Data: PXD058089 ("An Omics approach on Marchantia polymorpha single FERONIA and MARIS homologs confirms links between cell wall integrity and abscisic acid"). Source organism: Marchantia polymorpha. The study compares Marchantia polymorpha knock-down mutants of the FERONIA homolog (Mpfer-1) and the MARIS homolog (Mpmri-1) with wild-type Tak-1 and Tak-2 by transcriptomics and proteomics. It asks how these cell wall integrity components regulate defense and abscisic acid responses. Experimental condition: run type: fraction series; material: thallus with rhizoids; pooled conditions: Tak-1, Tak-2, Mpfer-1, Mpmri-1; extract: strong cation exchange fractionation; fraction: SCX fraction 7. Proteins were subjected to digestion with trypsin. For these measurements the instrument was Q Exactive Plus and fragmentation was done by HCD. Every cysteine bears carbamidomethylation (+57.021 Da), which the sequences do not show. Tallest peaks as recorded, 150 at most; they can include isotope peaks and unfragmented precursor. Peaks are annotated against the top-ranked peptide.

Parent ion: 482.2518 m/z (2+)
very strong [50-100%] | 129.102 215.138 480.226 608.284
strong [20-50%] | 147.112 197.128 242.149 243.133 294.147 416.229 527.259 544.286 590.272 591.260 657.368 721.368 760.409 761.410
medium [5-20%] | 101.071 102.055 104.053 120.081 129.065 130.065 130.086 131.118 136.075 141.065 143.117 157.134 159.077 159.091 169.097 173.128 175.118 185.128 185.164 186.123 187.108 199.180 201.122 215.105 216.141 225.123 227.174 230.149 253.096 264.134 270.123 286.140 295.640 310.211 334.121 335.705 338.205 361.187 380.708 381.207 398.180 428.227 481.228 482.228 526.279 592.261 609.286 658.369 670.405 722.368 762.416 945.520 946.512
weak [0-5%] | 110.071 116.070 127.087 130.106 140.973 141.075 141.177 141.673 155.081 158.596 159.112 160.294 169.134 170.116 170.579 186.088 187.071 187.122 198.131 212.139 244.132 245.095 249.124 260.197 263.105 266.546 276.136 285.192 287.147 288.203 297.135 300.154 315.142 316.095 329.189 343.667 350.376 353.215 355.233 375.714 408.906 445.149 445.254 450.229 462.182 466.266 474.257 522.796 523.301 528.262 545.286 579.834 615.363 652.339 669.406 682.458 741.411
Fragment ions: 147.112 y_1, 294.147 y_2, 480.226 y_3, 608.284 y_4, 721.368 y_5, 361.187 y_5 2+, 243.133 b_2, 129.102 y_1-H2O, 130.086 y_1-NH3, 230.149 y_2-CH4SO, 276.136 y_2-H2O, 416.229 y_3-CH4SO, 544.286 y_4-CH4SO, 590.272 y_4-H2O, 591.260 y_4-NH3, 657.368 y_5-CH4SO, 329.189 y_5-CH4SO 2+, 225.123 b_2-H2O, 338.205 b_3-H2O, 466.266 b_4-H2O, 652.339 b_5-H2O, 102.055 a_1, 215.138 a_2, 355.233 internal LIQ, 428.227 internal IQW, 462.182 internal QWM[Oxidation], 101.071 imm Q, 104.053 imm M, 159.091 imm W, 130.106 y_1-H2O isotope, 216.141 a_2 isotope, 481.228 y_3 isotope, 545.286 y_4-CH4SO isotope, 592.261 y_4-NH3 isotope, 609.286 y_4 isotope, 658.369 y_5-CH4SO isotope, 722.368 y_5 isotope
Best candidate: ELIQWM[Oxidation]K, 99%
PTMs: oxidation on M6
Chemical formula: C44H70N10O12S
Theoretical neutral mass: 962.4895 Da
Bond coverage: 5 of 6
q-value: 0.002
Source protein: Alpha-amylase (AXG93_3911s1400, A0A176W325)
Taxon: Marchantia polymorpha
Neutral mass: 962.489 Da